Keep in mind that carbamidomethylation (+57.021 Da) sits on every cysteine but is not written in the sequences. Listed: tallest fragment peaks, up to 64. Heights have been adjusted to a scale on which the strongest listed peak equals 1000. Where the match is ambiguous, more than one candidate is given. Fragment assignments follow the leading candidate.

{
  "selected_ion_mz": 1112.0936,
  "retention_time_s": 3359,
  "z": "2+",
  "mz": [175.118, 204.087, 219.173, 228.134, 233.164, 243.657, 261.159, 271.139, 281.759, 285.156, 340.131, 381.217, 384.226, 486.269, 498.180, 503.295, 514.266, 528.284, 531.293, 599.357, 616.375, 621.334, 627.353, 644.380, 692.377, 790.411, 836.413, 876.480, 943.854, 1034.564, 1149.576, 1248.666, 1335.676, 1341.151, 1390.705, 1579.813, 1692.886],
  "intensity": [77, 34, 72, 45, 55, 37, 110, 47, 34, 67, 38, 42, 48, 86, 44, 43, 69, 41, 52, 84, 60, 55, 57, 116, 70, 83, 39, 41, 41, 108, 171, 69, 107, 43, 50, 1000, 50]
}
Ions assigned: 175.118 [y(1) +R] | 621.334 [y(5)] | 692.377 [y(6) +A] | 876.480 [y(8) +AL] | 1034.564 [y(10) +SA] | 1149.576 [y(11) +D] | 1248.666 [y(12) +V] | 1335.676 [y(13) +S] | 1579.813 [y(15) +PF] | 790.411 [y(15)^2] | 1692.886 [y(16) +L] | 261.159 [b(2) +LF] | 531.293 [b(5) +VGN] | 644.380 [b(6) +L] | 514.266 [b(5)-NH3] | 627.353 [b(6)-NH3] | 233.164 [a(2)] | 503.295 [a(5)] | 228.134 [internal-NL] | 271.139 [internal-VGN] | 285.156 [internal-GNL] | 384.226 [internal-VGNL]
Peptide call: LFVGNLPFSVDSAALAGLFER [99%]
Modifications: none
Mass error: -0.4 ppm
Matched intensity: 77%
Stretches of unproven order: L1-F2, V3-N5, P7-F8, S12-A13, A14-L15, G17-E20

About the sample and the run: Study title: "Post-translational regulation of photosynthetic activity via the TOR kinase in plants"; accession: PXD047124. In terms of species, the sample is from Nicotiana benthamiana. Cleavage enzyme: trypsin. MS/MS on Q Exactive, fragmentation by HCD.